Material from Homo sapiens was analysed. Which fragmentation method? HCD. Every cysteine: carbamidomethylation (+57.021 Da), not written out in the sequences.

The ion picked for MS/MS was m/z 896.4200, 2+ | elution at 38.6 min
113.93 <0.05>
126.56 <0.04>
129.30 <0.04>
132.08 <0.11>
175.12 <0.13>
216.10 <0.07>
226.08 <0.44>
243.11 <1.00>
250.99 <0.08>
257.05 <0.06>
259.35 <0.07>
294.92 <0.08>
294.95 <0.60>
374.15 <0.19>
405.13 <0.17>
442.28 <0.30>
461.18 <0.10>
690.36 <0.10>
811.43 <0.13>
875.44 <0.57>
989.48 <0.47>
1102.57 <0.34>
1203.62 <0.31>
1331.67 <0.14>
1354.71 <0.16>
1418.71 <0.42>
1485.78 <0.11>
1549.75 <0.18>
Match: NQMSQTLNGQTM(+15.99)GPLR
Confidence: 90%
PTMs: oxidation on M12
Calculated mass: 1790.8404 Da
Precursor mass error: -8.3 ppm
Intensity explained: 76%
Cleavages seen: 10 of 15
Organism: Homo sapiens
Observed mass: 1790.825 Da
Order not fixed by the main ion series: N1-Q2, G9-Q10, T11-M12, G13-L15
Explained peaks: y1 +R 175.12; y4 +GPL 442.28; y6 +TM(+15.99) 690.36; y8 +GQ 875.44; y9 +N 989.48; y10 +L 1102.57; y11 +T 1203.62; y12 +Q 1331.67; y13 +S 1418.71; y14 +M 1549.75; b2 +NQ 243.11; b3 +M 374.15; b4 +S 461.18; y13-CH4SO 1354.71; b2-NH3 226.08; SQ internal 216.10